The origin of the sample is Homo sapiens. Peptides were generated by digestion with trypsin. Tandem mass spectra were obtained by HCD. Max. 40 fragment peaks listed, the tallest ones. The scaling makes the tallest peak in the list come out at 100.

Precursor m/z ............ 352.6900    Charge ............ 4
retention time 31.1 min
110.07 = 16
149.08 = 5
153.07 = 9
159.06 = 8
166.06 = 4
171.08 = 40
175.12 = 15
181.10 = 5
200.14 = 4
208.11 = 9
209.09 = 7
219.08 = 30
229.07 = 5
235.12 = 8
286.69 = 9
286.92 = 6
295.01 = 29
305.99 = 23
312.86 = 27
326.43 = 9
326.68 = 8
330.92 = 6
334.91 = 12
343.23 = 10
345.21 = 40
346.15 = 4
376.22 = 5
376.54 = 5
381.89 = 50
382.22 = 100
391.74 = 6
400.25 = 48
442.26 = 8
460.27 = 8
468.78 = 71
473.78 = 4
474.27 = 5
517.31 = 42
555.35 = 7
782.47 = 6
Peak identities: 175.12: y1 +R | 286.69: y4^2 +LQR | 343.23: y5^2 +I | 400.25: y6^2 +N | 468.78: y7^2 +H | 312.86: y7^3 | 517.31: y8^2 +P | 345.21: y8^3 | 442.26: y3-NH3 | 555.35: y4-NH3 | 782.47: y6-NH3 | 391.74: y6-NH3^2 | 460.27: y7-NH3^2 | 229.07: b2-H2O | 219.08: a2 | 235.12: int. PH | 110.07: imm H
Candidate sequences:
1. DMQPHNILQRR	99%
Mods: none | Elemental formula: C58H98N22O17S | Calculated mass: 1406.7201 Da | Mass error: +7.7 ppm | Explained intensity: 50% | Backbone bonds with an ion: 6 of 10 | Taxon: Homo sapiens | Precursor neutral mass: 1406.731 Da